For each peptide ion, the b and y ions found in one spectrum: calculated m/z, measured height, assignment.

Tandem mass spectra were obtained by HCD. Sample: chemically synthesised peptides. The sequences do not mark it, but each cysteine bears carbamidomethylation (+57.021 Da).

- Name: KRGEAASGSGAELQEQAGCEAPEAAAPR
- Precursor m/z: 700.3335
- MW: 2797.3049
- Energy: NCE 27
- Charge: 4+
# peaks
172.108	1% = y3^2+
175.119	1% = y1
243.145	1% = y5^2+
271.656	1% = b5^2+
272.172	7% = y2
285.203	1% = b2
307.174	1% = b6^2+
343.209	10% = y3
350.690	1% = b7^2+
356.193	84% = y7^2+
367.848	1% = b12^3+
379.201	1% = b8^2+
391.711	7% = y8^2+
405.542	1% = b13^3+
414.246	13% = y4
422.717	2% = b9^2+
448.229	2% = b14^3+
451.228	1% = b10^2+
456.233	1% = y9^2+
471.267	1% = b4
485.283	22% = y5
486.746	4% = b11^2+
491.243	6% = b15^3+
533.929	4% = b16^3+
536.248	2% = y10^2+
542.305	1% = b5
551.268	11% = b12^2+
557.608	12% = b17^3+
564.759	1% = y11^2+
576.615	4% = b18^3+
607.810	11% = b13^2+
613.342	1% = b6
614.326	12% = y6
629.959	1% = b19^3+
664.307	1% = y13^2+
671.839	18% = b14^2+
672.973	4% = b20^3+
696.652	2% = b21^3+
711.378	100% = y7
729.003	1% = b22^3+
736.360	12% = b15^2+
757.395	1% = b8
772.017	1% = b23^3+
782.416	13% = y8
795.696	1% = b24^3+
800.390	20% = b16^2+
835.908	18% = b17^2+
844.427	1% = b9
849.399	1% = y16^2+
864.419	21% = b18^2+
911.458	7% = y9
944.434	11% = b19^2+
949.439	1% = y18^2+
972.486	1% = b11
1008.956	27% = b20^2+
1044.474	36% = b21^2+
1071.489	2% = y10
1101.528	1% = b12
1128.510	5% = y11
1157.522	3% = b23^2+
1193.040	1% = b24^2+
1199.547	2% = y12
1214.612	1% = b13
1228.559	1% = b25^2+
1342.671	1% = b14
1456.649	1% = y14
1471.714	1% = b15
END

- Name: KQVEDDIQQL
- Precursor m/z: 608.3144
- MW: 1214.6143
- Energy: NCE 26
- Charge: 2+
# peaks
132.102	6% = y1
257.161	3% = b2
260.160	38% = y2
356.229	11% = b3
358.167	3% = b6^2+
388.219	8% = y3
414.709	12% = b7^2+
478.738	21% = b8^2+
485.272	8% = b4
542.767	14% = b9^2+
600.299	12% = b5
715.326	63% = b6
828.410	99% = b7
860.400	2% = y7
956.468	100% = b8
1084.527	15% = b9
END

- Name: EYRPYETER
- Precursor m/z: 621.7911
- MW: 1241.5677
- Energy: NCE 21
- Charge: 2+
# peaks
175.119	10% = y1
405.209	5% = y3
449.214	4% = b3
557.270	100% = y8^2+
794.368	7% = y6
838.373	6% = b6
1068.463	8% = b8
END

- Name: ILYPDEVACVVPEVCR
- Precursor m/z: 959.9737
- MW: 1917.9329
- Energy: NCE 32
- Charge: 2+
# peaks
175.119	6% = y1
227.175	49% = b2
335.150	8% = y2
390.239	4% = b3
434.218	11% = y3
563.261	6% = y4
660.313	100% = y5
731.361	2% = b6
759.382	46% = y6
765.358	7% = y13^2+
846.890	11% = y14^2+
858.450	26% = y7
1018.481	49% = y8
1089.518	76% = y9
1188.586	27% = y10
1317.629	14% = y11
1432.656	13% = y12
1529.709	58% = y13
1692.772	4% = y14
END

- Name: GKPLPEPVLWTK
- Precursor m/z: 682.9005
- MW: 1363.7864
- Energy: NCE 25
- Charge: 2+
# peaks
147.113	2% = y1
186.124	29% = b2
248.160	6% = y2
283.176	3% = b3
372.226	1% = y6^2+
396.261	20% = b4
434.240	5% = y3
485.274	46% = y8^2+
493.313	1% = b5
541.816	4% = y9^2+
547.324	2% = y4
590.342	72% = y10^2+
609.848	1% = b11^2+
622.356	2% = b6
654.390	1% = y11^2+
743.445	15% = y6
818.477	1% = b8
872.488	2% = y7
931.561	2% = b9
969.540	100% = y8
1082.625	7% = y9
1117.641	4% = b10
1179.677	49% = y10
1218.688	3% = b11
END

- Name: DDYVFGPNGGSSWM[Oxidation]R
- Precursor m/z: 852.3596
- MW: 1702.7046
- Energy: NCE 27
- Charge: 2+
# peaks
175.119	9% = y1
231.061	3% = b2
394.124	92% = b3
493.193	41% = b4
504.222	18% = y9^2+
508.234	2% = y3
532.733	17% = y10^2+
595.266	8% = y4
606.267	27% = y11^2+
640.261	4% = b5
655.801	8% = y12^2+
682.298	3% = y5
697.283	8% = b6
739.319	7% = y6
796.341	16% = y7
910.384	2% = y8
1007.436	48% = y9
1064.458	100% = y10
1211.526	86% = y11
1310.595	4% = y12
1382.565	3% = b13
END

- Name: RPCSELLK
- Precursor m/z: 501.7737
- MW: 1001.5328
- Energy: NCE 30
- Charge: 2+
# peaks
147.113	100% = y1
254.161	9% = b2
260.197	31% = y2
315.637	6% = b5^2+
372.179	13% = b6^2+
373.281	11% = y3
423.723	3% = y7^2+
428.721	6% = b7^2+
501.224	62% = b4
589.356	5% = y5
630.266	65% = b5
743.350	97% = b6
749.386	4% = y6
846.439	11% = y7
856.435	79% = b7
END

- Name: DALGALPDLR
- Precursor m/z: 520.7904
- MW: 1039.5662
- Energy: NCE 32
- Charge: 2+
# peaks
175.119	6% = y1
187.071	28% = b2
288.203	47% = y2
300.155	7% = b3
307.187	1% = y5^2+
357.177	8% = b4
403.230	1% = y3
427.758	2% = y8^2+
428.214	8% = b5
500.283	41% = y4
541.298	1% = b6
613.367	23% = y5
684.404	18% = y6
741.425	100% = y7
854.509	11% = y8
END

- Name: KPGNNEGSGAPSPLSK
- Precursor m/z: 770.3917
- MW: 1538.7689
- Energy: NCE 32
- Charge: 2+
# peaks
147.113	21% = y1
234.145	95% = y2
444.282	97% = y4
628.366	55% = y6
640.305	32% = b6
697.326	24% = b7
706.344	47% = y15^2+
900.479	30% = y10
912.417	94% = b10
1096.502	100% = b12
1306.639	29% = b14
1411.681	25% = y15
END

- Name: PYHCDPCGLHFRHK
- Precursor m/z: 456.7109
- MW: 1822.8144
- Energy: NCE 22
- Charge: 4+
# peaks
147.113	4% = y1
199.595	3% = b3^2+
261.123	1% = b2
279.610	4% = b4^2+
284.172	1% = y2
294.174	1% = y4^2+
337.124	96% = b5^2+
362.704	3% = y5^2+
384.535	21% = y9^3+
385.650	1% = b6^2+
398.182	7% = b3
419.246	1% = y6^2+
440.273	1% = y3
447.756	10% = y7^2+
465.665	1% = b7^2+
476.220	8% = y11^3+
494.176	3% = b8^2+
514.224	1% = b12^3+
521.907	4% = y12^3+
527.772	9% = y8^2+
550.718	1% = b9^2+
558.213	1% = b4
559.910	9% = b13^3+
576.298	100% = y9^2+
587.341	5% = y4
619.247	1% = b10^2+
633.812	5% = y10^2+
673.240	10% = b5
713.827	4% = y11^2+
724.400	2% = y5
770.832	1% = b12^2+
894.506	1% = y7
987.345	1% = b8
END